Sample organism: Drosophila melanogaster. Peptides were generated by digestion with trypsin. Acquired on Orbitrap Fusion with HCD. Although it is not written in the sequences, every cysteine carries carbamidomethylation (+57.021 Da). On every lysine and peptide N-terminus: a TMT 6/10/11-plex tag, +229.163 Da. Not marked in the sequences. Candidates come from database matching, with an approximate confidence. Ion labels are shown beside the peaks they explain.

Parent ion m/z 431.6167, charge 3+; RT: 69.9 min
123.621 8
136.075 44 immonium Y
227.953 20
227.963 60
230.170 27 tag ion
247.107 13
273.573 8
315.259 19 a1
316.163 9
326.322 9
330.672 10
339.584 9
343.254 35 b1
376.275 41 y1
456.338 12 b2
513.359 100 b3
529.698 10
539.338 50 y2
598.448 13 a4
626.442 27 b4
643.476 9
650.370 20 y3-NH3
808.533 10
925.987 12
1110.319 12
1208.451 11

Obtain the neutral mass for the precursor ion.
Take the m/z, subtract 1.00728, multiply what remains by 3, and you get 1291.828 Da.

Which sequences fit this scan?
IIGLQYK, probability 99%

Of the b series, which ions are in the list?
b1, b2, b3 and b4.

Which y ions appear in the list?
y1 and y2.

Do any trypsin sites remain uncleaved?
It has none.

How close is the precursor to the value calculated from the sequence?
+1.0 ppm, based on a calculated m/z of 431.6163.